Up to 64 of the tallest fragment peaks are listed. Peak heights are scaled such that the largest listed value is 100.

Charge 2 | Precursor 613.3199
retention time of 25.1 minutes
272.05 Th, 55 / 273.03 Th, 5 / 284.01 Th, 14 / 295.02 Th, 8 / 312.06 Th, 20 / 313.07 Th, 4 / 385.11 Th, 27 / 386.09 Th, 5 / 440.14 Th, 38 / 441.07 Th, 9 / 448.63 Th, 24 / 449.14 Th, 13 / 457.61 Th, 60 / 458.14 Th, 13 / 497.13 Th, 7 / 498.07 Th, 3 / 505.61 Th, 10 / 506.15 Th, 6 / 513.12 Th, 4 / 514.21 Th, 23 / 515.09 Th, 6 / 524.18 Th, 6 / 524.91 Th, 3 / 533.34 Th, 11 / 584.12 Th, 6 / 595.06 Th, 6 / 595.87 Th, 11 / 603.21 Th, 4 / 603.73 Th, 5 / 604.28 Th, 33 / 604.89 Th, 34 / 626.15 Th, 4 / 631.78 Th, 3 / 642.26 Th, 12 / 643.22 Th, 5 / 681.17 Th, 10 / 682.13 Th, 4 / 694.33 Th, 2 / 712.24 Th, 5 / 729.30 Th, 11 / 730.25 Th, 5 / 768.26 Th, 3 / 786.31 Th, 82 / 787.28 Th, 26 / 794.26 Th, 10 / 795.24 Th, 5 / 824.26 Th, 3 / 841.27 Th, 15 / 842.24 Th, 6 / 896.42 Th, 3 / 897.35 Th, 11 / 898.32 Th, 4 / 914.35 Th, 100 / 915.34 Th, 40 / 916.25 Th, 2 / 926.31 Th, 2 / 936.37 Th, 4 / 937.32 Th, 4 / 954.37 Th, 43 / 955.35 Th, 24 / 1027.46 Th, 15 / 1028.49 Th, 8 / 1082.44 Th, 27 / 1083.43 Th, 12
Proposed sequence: PGERGSQEIPR
Assignment confidence: secure, 99%
PTMs: none | Formula: C50H84N18O18 | Theoretical neutral mass: 1224.6211 Da | Error: +3.4 ppm | Intensity explained: 48% | Backbone bonds with an ion: 7 of 10 | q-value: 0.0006 | From protein: Transmembrane protein 200C (TMEM200C, A6NKL6) | Protein positions: 405-415 | Organism: Homo sapiens | Residues whose order the peaks leave open: P1-E3, P10-R11
Peaks accounted for: 272.05 is y2+ | 284.01 is b3+ | 385.11 is y3+ | 386.09 is y3+ isotope | 440.14 is b4+ | 441.07 is b4+ isotope | 497.13 is b5+ | 498.07 is b5+ isotope | 514.21 is y4+ | 515.09 is y4+ isotope | 584.12 is b6+ | 604.28 is p-H2O++ | 642.26 is y5+ | 643.22 is y5+ isotope | 694.33 is b7-H2O+ | 729.30 is y6+ | 730.25 is y6+ isotope | 768.26 is y7-H2O+ | 786.31 is y7+ | 787.28 is y7+ isotope | 824.26 is b8-NH3+ | 841.27 is b8+ | 842.24 is b8+ isotope | 936.37 is b9-H2O+ | 954.37 is b9+ | 955.35 is b9+ isotope

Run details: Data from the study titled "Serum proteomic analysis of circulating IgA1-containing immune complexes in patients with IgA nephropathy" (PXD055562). Taxonomy: Homo sapiens. Conditions of this sample: material: blood serum; extract: monomeric IgA1 fraction. Enzyme used for proteolysis: trypsin. The mass spectrometer was LTQ Orbitrap Velos. Expect fragment mass errors of up to 0.5 m/z.